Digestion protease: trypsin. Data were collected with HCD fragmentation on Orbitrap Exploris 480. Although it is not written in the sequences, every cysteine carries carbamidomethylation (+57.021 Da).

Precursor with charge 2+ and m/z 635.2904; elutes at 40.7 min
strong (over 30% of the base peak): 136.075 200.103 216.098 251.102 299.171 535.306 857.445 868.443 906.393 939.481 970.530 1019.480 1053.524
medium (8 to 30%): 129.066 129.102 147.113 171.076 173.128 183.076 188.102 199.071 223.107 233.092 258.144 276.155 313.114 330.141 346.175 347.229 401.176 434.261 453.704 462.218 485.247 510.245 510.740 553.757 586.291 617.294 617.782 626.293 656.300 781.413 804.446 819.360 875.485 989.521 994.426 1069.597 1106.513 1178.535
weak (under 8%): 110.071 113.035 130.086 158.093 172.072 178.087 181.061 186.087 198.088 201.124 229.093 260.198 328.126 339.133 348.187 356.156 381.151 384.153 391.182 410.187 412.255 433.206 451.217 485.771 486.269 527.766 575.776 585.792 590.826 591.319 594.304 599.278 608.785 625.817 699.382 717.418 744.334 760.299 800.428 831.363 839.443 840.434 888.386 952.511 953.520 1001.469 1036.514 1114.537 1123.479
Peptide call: YSLSYGHADEK
Conf.: 75%
Other candidates: YSISYGHADEK, probability 20%
Measured neutral mass: 1268.566 Da
Assignments, taking the likeliest candidate: 906.39: y8 | 136.08: imm Y | 1019.48: y9 | 251.10: b2 | 819.36: y7 | 223.11: a2 | 656.30: y6 | 147.11: y1 | 1106.51: y10 | 510.25: y9++ | 626.29: precursor-H2O++ | 276.16: y2 | 258.14: y2-H2O | 346.18: b3-H2O | 994.43: b9 | 401.18: y7-H2O++ | 553.76: y10++ | 129.10: y1-H2O | 453.70: y8++ | 233.09: b2-H2O | 462.22: y4 | 599.28: y5 | 130.09: y1-NH3 | 410.19: y7++ | 391.18: y3 | 433.21: b4-H2O | 451.22: b4 | 110.07: imm H | 381.15: int(GHAD) | 1123.48: b10 | 888.39: y8-H2O | 1001.47: y9-H2O
Probable co-eluting peptide: AQVLGTITHNSK [z=2] - 200.10: b2 | 299.17: b3 | 348.19: y3 | 412.26: b4 | 485.25: y4 | 586.29: y5 | 699.38: y6 | 800.43: y7 | 857.45: y8 | 970.53: y9 | 1069.60: y10